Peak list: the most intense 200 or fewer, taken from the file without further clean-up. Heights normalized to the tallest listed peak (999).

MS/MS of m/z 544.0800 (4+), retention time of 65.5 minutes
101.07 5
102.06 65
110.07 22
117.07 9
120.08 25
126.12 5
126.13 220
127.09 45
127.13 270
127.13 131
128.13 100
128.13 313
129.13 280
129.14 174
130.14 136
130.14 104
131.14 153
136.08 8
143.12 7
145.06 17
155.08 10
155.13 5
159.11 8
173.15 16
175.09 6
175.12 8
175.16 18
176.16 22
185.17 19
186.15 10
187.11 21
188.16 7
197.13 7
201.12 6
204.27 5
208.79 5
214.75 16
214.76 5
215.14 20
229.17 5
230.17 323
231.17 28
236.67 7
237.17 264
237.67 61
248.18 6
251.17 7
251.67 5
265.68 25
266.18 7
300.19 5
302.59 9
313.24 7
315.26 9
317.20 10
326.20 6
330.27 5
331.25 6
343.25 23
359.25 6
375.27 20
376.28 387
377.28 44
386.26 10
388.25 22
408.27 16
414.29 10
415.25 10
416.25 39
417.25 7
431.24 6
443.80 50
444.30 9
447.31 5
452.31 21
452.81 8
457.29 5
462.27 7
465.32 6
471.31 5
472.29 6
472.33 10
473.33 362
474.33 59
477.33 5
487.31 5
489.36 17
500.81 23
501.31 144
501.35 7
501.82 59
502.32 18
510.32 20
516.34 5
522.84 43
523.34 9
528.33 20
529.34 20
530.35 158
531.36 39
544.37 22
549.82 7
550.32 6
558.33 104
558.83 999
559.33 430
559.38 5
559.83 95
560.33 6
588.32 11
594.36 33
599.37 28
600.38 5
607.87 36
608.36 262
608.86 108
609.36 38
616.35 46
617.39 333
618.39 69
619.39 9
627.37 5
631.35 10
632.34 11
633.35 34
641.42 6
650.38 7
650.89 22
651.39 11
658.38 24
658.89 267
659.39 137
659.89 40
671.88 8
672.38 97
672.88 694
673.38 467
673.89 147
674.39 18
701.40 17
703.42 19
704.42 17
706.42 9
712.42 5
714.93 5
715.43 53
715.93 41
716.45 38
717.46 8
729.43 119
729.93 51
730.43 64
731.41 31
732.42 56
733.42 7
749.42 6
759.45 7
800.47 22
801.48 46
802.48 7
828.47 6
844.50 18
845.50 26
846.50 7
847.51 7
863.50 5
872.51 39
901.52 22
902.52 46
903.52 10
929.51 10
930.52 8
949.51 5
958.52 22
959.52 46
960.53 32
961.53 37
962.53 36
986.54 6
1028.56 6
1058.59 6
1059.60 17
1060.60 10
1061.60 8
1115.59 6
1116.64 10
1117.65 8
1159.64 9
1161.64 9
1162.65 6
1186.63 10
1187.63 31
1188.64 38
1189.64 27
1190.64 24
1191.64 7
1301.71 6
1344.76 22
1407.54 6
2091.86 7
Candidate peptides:
#1 (+229.16)-WLK(+229.16)DDVELVSGPK(+229.16) (99%)
PTMs: a TMT 6/10/11-plex tag on the N-terminus, a TMT 6/10/11-plex tag on K3 and a TMT 6/10/11-plex tag on K13
Calculated mass: 2172.2763 Da
Precursor mass error: +6.7 ppm
Backbone bonds with an ion: 11 of 12
Protein: Titin (Ttn, A2ASS6)
Location: 6251-6263
Taxon: Mus musculus
Precursor neutral mass: 2172.291 Da
Marked peaks: 102.06: immonium E, 117.07: internal SG-CO, 126.12: tag reporter, 126.13: tag reporter, 127.09: internal GP-CO, 127.13: tag reporter, 127.13: tag reporter, 128.13: tag reporter, 128.13: tag reporter, 129.13: tag reporter, 129.14: tag reporter, 130.14: tag reporter, 130.14: tag reporter, 131.14: tag reporter, 145.06: internal SG, 155.08: internal GP, 159.11: internal VS-CO, 187.11: internal VS, 230.17: whole tag, 231.17: whole tag 13C, 237.17: y2++, 237.67: y2++ 13C, 265.68: y3++, 266.18: y3++ 13C, 300.19: y4-H2O++, 359.25: y1-NH3, 376.28: y1, 377.28: y1 13C, 388.25: a1, 416.25: b1, 417.25: b1 13C, 443.80: b3++, 444.30: b3++ 13C, 473.33: y2, 474.33: y2 13C, 501.31: b4++, 501.82: b4++ 13C, 502.32: b4++ 13C2, 530.35: y3, 531.36: y3 13C, 549.82: b5-H2O++, 550.32: b5-H2O++ 13C, 558.83: b5++, 559.33: b5++ 13C, 559.83: b5++ 13C2, 560.33: b5++ 13C3, 588.32: internal K(+229.16)DD, 599.37: y4-H2O, 600.38: y4-H2O 13C, 608.36: b6++, 608.86: b6++ 13C, 609.36: b6++ 13C2, 617.39: y4, 618.39: y4 13C, 619.39: y4 13C2, 672.88: b7++, 673.38: b7++ 13C, 673.89: b7++ 13C2, 674.39: b7++ 13C3, 701.40: internal LK(+229.16)DD, 716.45: y5, 729.43: b8++, 729.93: b8++ 13C, 730.43: b8++ 13C2, 1116.64: b5, 1117.65: b5 13C, 1344.76: b7

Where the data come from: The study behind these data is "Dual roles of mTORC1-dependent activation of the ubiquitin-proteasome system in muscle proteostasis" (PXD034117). The sample comes from Mus musculus. Recorded for this sample: material: skeletal muscle. The proteins were cleaved with trypsin. For these measurements the instrument was Q Exactive HF.